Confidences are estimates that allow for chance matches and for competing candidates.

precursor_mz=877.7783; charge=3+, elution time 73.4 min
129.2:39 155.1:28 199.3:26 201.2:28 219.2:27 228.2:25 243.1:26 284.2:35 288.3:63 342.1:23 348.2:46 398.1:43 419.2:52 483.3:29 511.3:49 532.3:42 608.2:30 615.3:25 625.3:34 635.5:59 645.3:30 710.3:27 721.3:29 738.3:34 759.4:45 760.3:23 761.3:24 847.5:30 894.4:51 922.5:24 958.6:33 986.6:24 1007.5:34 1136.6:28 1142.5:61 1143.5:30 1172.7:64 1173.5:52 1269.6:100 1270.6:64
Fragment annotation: a2 at 219.2, y4 at 348.2, y5 at 419.2, y6 at 532.3, y13^2 at 635.5, y7 at 645.3, b12-H2O^2 at 721.3, y8 at 759.4, y8 isotope at 760.3, b7 at 894.4, y10 at 986.6, b8 at 1007.5, b9 at 1136.6, b20^2 at 1142.5, y12 at 1172.7, y13 at 1269.6, y13 isotope at 1270.6
Candidate: FVEC(+57.02)TEQLELLPGENINLLAGGSK [probable, 90%]
Calculated monoisotopic mass: 2630.3262 Da
Explained intensity: 51%
Bonds covered: 11 of 23
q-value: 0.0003
Protein: Serine/threonine-protein kinase SMG1 (SMG1, Q96Q15)
Order not shown by the fragments: F1-Q7, G13-E14, N15-I16, G21-K24

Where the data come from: Taxon: Homo sapiens. Recorded for this sample: run type: fraction series; strain: HCCLM3; material: cultured cells; health: hepatocellular carcinoma; medium: DMEM with 10% fetal bovine serum; extract: whole-cell lysate tryptic peptides, high-pH reversed-phase fractionated; fraction: 5. The peptides come from proteins digested with trypsin. How were the spectra acquired? On Q Exactive HF, using HCD. MS2 resolution: low (0.5 m/z tolerance).